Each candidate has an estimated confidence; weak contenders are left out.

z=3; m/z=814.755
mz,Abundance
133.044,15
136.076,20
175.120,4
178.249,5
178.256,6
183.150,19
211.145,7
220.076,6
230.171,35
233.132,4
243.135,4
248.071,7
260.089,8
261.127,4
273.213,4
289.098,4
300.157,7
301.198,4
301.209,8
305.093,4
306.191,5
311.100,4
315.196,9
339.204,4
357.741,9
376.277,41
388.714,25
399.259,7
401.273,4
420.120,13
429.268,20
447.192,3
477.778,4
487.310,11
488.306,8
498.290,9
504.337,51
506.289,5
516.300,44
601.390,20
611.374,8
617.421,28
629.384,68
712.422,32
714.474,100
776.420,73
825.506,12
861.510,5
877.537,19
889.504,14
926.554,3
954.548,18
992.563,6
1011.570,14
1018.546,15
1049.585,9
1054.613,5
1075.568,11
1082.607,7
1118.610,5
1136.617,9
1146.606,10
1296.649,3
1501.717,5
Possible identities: {"(+229.16)-AQSIM(+15.99)IEGAC(+57.02)SGDYPLQK(+229.16)": 0.99}
Monoisotopic mass: 2441.2336 Da; Intensity explained: 91%; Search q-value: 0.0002; Neutral mass: 2441.243 Da
Ions assigned: 133.044 (C(cam) immonium) | 136.076 (Y immonium) | 183.150 (internal PL-CO) | 211.145 (internal PL) | 220.076 (internal C(+57.02)S-CO) | 230.171 (cleaved tag) | 233.132 (internal IM(+15.99)-CO) | 243.135 (internal IE) | 248.071 (internal C(+57.02)S) | 260.089 (internal SGD) | 261.127 (internal IM(+15.99)) | 273.213 (a1) | 289.098 (internal GAC(+57.02)) | 300.157 (internal IEG) | 301.209 (b1) | 305.093 (internal C(+57.02)SG) | 339.204 (internal PLQ) | 357.741 (y4 2+) | 376.277 (y1) | 401.273 (a2) | 420.120 (internal C(+57.02)SGD) | 429.268 (b2) | 447.192 (internal M(+15.99)IEG) | 487.310 (y2-NH3) | 488.306 (a3) | 498.290 (b3-H2O) | 504.337 (y2) | 516.300 (b3) | 601.390 (a4) | 611.374 (b4-H2O) | 617.421 (y3) | 629.384 (b4) | 712.422 (b5-CH4SO) | 714.474 (y4) | 776.420 (b5) | 825.506 (b6-CH4SO) | 861.510 (a6) | 877.537 (y5) | 889.504 (b6) | 954.548 (b7-CH4SO) | 992.563 (y6) | 1011.570 (b8-CH4SO) | 1018.546 (b7) | 1049.585 (y7) | 1075.568 (b8) | 1082.607 (b9-CH4SO) | 1118.610 (y8-H2O) | 1136.617 (y8) | 1146.606 (b9) | 1296.649 (y9) | 1501.717 (b13-CH4SO)

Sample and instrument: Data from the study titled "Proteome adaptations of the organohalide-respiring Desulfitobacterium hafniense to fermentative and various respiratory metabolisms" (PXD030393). Sampled organism(s): Desulfitobacterium hafniense DCB-2. Sample conditions: strain: DCB-2; material: cells; extract: OFF-Gel peptide fraction; fraction: 02. The enzyme used for digestion was trypsin. For these measurements the instrument was Orbitrap Fusion Lumos and fragmentation was done by HCD.